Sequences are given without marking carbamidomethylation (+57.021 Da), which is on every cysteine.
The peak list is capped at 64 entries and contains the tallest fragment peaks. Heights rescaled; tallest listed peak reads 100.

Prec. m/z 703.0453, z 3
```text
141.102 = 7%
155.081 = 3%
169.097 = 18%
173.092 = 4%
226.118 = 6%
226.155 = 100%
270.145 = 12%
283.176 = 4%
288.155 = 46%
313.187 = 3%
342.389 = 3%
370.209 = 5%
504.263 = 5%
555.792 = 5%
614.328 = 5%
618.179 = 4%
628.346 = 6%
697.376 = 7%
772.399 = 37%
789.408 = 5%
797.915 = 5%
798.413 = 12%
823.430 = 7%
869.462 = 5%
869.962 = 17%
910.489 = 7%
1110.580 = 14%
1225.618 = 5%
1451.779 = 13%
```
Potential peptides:
* SGPKPFSAPKPQTSPSPKPAT	good
Modified residues: none
Molecular formula: C95H151N25O29
Matched intensity: 79%
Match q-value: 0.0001
Source protein: Adenylyl cyclase-associated protein 1 (Cap1, P40124)
Residues: 294-314
Precursor neutral mass: 2106.114 Da
Residues the ladder does not order: S1-K4, P5-F6, S7-A8, P9-K10, P11-S16, P17-K18, P19-T21
What each peak is:
141.10 → internal AP-CO
155.08 → internal GP
169.10 → internal AP
173.09 → y2-H2O
226.12 → internal PQ
226.16 → internal PK
270.15 → y3-H2O
283.18 → internal GPK
288.16 → y3
313.19 → internal SPK
370.21 → b4
555.79 → y11++
614.33 → b6
628.35 → internal PKPFSA
772.40 → b8
789.41 → b16-NH3++
797.92 → b16++
910.49 → b18++
1110.58 → y11

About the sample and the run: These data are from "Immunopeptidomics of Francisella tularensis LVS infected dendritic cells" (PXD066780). Protease: none. The mass spectrometer was Q Exactive.